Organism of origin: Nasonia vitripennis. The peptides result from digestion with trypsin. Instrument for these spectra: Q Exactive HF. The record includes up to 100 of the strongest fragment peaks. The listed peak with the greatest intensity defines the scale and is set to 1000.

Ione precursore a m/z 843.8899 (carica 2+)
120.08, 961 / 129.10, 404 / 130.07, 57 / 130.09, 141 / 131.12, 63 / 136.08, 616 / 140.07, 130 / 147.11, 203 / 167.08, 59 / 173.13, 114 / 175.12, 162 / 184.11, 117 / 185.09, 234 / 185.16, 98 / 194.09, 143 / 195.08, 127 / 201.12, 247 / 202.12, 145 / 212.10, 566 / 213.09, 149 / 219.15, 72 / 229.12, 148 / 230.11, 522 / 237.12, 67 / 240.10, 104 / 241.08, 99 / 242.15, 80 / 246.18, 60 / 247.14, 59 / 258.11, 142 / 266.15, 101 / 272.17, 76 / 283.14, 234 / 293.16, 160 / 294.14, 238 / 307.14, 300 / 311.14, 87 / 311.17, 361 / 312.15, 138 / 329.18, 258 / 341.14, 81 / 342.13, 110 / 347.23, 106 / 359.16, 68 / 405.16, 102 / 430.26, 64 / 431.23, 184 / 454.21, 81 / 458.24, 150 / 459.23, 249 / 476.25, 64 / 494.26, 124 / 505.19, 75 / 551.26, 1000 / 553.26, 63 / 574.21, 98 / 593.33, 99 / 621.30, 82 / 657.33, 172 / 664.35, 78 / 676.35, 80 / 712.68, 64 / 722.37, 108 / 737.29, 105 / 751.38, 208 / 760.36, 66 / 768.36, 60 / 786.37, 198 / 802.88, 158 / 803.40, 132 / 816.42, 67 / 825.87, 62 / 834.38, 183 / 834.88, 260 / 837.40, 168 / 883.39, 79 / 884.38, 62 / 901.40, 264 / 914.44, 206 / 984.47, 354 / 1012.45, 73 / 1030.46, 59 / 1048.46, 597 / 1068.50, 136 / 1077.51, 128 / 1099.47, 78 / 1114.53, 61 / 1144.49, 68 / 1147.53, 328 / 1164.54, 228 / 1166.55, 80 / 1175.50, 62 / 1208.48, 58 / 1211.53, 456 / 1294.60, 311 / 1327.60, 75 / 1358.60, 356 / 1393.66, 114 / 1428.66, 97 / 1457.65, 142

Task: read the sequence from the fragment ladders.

The precursor ion (m/z 843.8899, charge 2+) has a neutral mass of 1685.765 Da.

y series (read from the C-terminus; start 19.018, water plus a proton):
y1 147.11: +128.09 = K
y2 246.18: +99.07 = V
y3 347.23: +101.05 = T
y4 494.26: +147.03 = M(+15.99)
y5 657.33: +163.07 = Y
y ion 1048.46: +391.13 = a stretch that the mass alone does not identify
y ion 1211.53: +163.07 = Y
y ion 1358.60: +147.07 = F
y ion 1457.65: +99.05 = V
Intact peptide (MH+) less the final y ion: 229.12 = a gap that may be Q + T (this step gives no order)

The b series goes from the N-terminus, and its starting value is a proton (1.007):
b2 230.11: +229.10 = a gap that may be Q + T (this step gives no order)
b3 329.18: +99.07 = V
b4 476.25: +147.07 = F
b6 786.37: +310.12 = a gap that may be F + Y (this step gives no order)
b7 901.40: +115.03 = D
b8 1030.46: +129.06 = E

Between the cleavages of b 786.37 and y 1048.46, by the precursor mass: 147.05 = F

So far the sequence reads [229.10 Da]VFYFDEYM(+15.99)TVK, with masses in place of the unread parts.

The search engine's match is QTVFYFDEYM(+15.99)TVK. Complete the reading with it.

QT accounts for the 229.10 gap (calc. 229.106).
The whole peptide comes to 1685.765 Da, against 1685.765 measured.

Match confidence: almost certain
Interpreted peaks: immonium F = 120.08, y1-H2O = 129.10, y1-NH3 = 130.09, immonium Y = 136.08, y1 = 147.11, int(TV-CO) = 173.13, int(TV) = 201.12, a2 = 202.12, b2-H2O = 212.10, b2-NH3 = 213.09, int(VF-CO) = 219.15, b2 = 230.11, y2 = 246.18, int(VF) = 247.14, int(FY-CO) = 283.14, int(FY) = 311.14, b3-H2O = 311.17, b3-NH3 = 312.15, b3 = 329.18, y3 = 347.23, b4-H2O = 458.24, b4-NH3 = 459.23, b4 = 476.25, y4 = 494.26, y5-CH4SO = 593.33, b5-H2O = 621.30, y5 = 657.33, y6-CH4SO = 722.37, b6-H2O = 768.36, b6 = 786.37, p-H2O 2+ = 834.88, y7-CH4SO = 837.40, b7-H2O = 883.39, b7-NH3 = 884.38, b7 = 901.40, y8-CH4SO = 984.47, b8-H2O = 1012.45, b8 = 1030.46, y8 = 1048.46, y9-CH4SO = 1147.53, b9-H2O = 1175.50, y9 = 1211.53, y10-CH4SO = 1294.60, y10 = 1358.60, y11-CH4SO = 1393.66, y11 = 1457.65